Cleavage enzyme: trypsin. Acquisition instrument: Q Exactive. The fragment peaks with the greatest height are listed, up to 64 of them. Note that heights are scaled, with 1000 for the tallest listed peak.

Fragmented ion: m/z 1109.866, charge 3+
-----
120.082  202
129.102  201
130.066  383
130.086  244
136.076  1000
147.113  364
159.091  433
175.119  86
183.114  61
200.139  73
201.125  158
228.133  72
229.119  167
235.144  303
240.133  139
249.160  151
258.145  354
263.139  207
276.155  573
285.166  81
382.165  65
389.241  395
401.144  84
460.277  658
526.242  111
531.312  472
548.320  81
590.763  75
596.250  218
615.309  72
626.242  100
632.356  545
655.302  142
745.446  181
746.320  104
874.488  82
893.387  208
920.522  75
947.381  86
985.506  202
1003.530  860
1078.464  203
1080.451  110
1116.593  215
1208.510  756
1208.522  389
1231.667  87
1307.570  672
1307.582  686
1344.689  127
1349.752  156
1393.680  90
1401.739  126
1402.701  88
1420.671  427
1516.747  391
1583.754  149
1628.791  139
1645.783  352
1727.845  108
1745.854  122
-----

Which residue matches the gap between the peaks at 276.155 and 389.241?
The gap comes to 113.086. The residue that fits is leucine or isoleucine (L/I), residue mass 113.084.

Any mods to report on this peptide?
Affirmative: oxidation on M6.

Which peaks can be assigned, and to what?
147.113 y1
276.155 y2
389.241 y3
460.277 y4
531.312 y5
632.356 y6
745.446 y7
874.488 y8
1003.530 y9
1116.593 y10
1344.689 y12
1401.739 y13
1516.747 y14
1645.783 y15
285.166 b2
893.387 b7
1208.510 b9
1307.582 b10
1420.671 b11
1583.754 b12
129.102 y1-H2O
130.086 y1-NH3
258.145 y2-H2O
130.066 y2-NH3(2+)
985.506 y9-H2O
1628.791 y15-NH3
1727.845 y16-NH3
596.250 b9-NH3(2+)
200.139 internal NI-CO
201.125 internal EV-CO
228.133 internal NI
229.119 internal EV
235.144 internal YV-CO
263.139 internal YV
401.144 internal DGNN
120.082 Imm-F
136.076 Imm-Y
159.091 Imm-W

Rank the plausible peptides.
1. QRFEAM(+15.99)NWEVLYVEDGNNIEELTAAIEK (99%)

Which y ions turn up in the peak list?
y1, y2, y3, y4, y5, y6, y7, y8, y9, y10, y12, y13, y14 and y15.

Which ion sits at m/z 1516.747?
m/z 1516.747: y14, the last 14 residues (DGNNIEELTAAIEK), charge 1+.